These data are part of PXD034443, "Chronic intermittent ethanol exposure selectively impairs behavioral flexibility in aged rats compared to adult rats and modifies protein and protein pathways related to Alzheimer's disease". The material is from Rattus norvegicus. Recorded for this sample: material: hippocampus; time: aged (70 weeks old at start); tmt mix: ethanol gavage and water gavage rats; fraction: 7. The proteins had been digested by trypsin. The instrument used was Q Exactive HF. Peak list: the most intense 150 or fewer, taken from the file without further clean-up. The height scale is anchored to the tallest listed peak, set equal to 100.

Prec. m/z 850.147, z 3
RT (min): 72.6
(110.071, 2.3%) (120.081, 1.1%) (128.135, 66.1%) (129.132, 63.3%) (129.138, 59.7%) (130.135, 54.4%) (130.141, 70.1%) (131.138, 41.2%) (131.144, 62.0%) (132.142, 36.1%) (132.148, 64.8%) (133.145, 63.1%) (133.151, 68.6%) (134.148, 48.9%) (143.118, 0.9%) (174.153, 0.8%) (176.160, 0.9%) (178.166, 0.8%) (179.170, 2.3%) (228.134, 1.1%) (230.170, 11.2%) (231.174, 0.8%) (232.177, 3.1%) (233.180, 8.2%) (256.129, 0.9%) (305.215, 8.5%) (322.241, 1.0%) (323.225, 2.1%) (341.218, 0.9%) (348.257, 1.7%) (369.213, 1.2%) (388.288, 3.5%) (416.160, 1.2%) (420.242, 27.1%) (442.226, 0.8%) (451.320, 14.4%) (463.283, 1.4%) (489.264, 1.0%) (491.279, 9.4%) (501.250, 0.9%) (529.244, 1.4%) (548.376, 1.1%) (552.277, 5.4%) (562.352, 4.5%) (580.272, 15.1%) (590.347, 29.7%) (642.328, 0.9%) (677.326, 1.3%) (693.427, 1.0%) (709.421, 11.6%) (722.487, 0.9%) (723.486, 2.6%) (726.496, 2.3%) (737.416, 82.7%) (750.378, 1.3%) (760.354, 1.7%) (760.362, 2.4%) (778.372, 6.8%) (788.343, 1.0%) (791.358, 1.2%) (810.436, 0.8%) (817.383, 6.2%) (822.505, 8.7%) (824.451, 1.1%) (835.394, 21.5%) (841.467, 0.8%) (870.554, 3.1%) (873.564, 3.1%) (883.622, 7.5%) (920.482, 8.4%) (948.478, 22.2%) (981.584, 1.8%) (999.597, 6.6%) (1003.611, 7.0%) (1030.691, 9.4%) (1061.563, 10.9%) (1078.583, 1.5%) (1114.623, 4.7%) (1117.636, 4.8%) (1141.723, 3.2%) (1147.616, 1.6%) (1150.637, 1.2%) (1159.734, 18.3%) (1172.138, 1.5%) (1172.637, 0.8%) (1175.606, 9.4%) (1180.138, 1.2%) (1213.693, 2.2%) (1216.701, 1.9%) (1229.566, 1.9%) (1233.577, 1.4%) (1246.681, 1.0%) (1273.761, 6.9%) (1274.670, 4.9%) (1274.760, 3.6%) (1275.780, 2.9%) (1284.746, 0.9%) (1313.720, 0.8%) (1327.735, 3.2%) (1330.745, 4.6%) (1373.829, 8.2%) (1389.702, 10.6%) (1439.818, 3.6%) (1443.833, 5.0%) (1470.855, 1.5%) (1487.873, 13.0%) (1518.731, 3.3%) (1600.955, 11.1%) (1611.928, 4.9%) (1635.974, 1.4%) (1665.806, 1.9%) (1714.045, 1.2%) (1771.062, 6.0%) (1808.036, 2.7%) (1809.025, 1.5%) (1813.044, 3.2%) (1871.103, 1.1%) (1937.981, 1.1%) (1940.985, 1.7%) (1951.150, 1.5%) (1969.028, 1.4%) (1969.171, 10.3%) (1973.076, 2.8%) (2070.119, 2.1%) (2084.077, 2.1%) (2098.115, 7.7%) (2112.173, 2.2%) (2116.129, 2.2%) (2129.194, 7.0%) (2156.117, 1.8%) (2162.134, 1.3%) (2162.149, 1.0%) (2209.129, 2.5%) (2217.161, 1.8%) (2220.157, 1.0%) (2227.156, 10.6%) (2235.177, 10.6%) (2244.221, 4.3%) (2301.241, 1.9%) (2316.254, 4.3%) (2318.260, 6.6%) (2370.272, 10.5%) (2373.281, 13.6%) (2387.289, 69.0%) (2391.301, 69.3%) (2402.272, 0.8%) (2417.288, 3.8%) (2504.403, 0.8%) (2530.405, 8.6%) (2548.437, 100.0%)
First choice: [+304.2071]-DC[+57.0215]PTGILNVDEFK[+304.2071]K[+304.2071] (prob. 0.99)
Modified residues: a TMTpro tag on the N-terminus, carbamidomethylation on C2, a TMTpro tag on K13 and a TMTpro tag on K14
Elemental formula: C95[13C]21H189N21[15N]6O33S
Matched intensity: 68%
Precursor neutral mass: 2547.419 Da
Residues the ladder does not order: none
Labelled peaks: 451.320 -> y1 | 883.622 -> y2 | 1030.691 -> y3 | 1159.734 -> y4 | 1373.829 -> y6 | 1487.873 -> y7 | 1600.955 -> y8 | 1714.045 -> y9 | 1771.062 -> y10 | 1969.171 -> y12 | 2129.194 -> y13 | 420.242 -> b1 | 580.272 -> b2 | 677.326 -> b3 | 778.372 -> b4 | 835.394 -> b5 | 948.478 -> b6 | 1061.563 -> b7 | 1175.606 -> b8 | 1274.670 -> b9 | 1389.702 -> b10 | 1518.731 -> b11 | 1665.806 -> b12 | 2098.115 -> b13 | 1141.723 -> y4-H2O | 1470.855 -> y7-NH3 | 1951.150 -> y12-H2O | 2112.173 -> y13-NH3 | 760.362 -> b4-H2O | 817.383 -> b5-H2O | 552.277 -> a2 | 750.378 -> a4 | 920.482 -> a6 | 1147.616 -> a8 | 1246.681 -> a9 | 2070.119 -> a13 | 2548.437 -> parent | 256.129 -> internal PTG | 341.218 -> internal ILN | 369.213 -> internal PTGI | 416.160 -> internal C[+57.0215]PTG | 709.421 -> internal EFK[+304.2071] | 824.451 -> internal DEFK[+304.2071] | 120.081 -> Imm-F | 305.215 -> cleaved tag | 128.135 -> tag reporter | 129.132 -> tag reporter | 129.138 -> tag reporter | 130.135 -> tag reporter | 130.141 -> tag reporter | 131.138 -> tag reporter | 131.144 -> tag reporter | 132.142 -> tag reporter | 132.148 -> tag reporter | 133.145 -> tag reporter | 133.151 -> tag reporter | 134.148 -> tag reporter